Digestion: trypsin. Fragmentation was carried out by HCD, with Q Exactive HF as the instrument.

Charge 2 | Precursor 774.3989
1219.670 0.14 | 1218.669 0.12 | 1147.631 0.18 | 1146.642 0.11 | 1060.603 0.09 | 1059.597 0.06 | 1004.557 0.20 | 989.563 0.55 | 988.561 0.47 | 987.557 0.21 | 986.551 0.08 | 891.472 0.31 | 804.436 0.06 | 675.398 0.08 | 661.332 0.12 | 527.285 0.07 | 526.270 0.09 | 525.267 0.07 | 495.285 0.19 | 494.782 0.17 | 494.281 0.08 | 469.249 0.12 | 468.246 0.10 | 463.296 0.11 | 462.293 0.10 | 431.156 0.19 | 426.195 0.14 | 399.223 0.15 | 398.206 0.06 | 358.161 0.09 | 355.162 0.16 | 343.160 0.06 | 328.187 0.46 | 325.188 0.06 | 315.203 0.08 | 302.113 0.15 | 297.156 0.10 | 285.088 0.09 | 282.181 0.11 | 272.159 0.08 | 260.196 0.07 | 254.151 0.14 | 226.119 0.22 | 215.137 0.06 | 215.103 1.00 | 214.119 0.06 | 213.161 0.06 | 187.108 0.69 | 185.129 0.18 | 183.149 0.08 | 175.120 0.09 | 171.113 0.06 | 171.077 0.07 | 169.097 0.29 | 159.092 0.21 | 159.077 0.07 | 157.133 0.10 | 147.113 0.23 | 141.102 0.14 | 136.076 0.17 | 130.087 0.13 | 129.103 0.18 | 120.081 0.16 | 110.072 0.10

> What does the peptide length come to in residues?
13 residues long.

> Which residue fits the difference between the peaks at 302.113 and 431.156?
Delta = 129.043; match: glutamate (E) (residue mass 129.043).

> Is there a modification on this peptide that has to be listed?
Nope.

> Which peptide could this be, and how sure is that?
WDELLSEGRFPAK
Reliability: high

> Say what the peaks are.
y1 at 147.113, y3 at 315.203, y6 at 675.398, y7 at 804.436, y8 at 891.472, y9 at 1004.557, b2 at 302.113, b3 at 431.156, y1-H2O at 129.103, y1-NH3 at 130.087, y9-H2O at 986.551, Imm-F at 120.081, Imm-W at 159.092

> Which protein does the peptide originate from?
Cytochrome oxidase c subunit VIb (cox-6b, Q9BL34, Caenorhabditis elegans), residues 106 to 118.